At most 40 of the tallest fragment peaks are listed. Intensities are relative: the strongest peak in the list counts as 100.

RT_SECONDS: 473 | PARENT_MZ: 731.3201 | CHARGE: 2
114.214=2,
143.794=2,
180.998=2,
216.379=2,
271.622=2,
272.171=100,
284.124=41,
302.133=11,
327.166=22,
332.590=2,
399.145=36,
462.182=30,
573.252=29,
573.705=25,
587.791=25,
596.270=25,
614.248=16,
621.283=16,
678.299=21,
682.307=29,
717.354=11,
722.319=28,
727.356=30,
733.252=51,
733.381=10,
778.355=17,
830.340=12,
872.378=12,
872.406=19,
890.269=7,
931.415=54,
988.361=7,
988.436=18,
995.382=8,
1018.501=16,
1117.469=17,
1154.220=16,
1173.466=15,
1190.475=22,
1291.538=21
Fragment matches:
272.171  y2 +PR
931.415  y8
988.436  y9 +G
1117.469  y10 +E
1291.538  y12 +SS
1190.475  b12
327.166  b4-H2O
1173.466  b12-NH3
722.319  precursor-H2O++
Likeliest peptide: AVSSEGTEQGEDPR (probable)
Theoretical neutral mass: 1460.6379 Da; Mass error: -8.4 ppm; Matched intensity: 36%; Cleavages seen: 5 of 13; From protein: Synaptopodin-2 (SYNPO2, Q9UMS6); Location: 327-340; Protein's organism: Homo sapiens; Cleavage: one end was not made by the enzyme; Order not shown by the fragments: A1-V2, T7-D12, P13-R14

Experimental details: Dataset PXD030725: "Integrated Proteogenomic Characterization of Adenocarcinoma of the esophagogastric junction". Origin (species): Homo sapiens. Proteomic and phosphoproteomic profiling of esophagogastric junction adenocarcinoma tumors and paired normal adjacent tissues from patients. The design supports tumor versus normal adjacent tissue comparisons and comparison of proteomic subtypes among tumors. The sample: material: esophagogastric junction tissue. Protease used: trypsin. The instrument used was autoflex.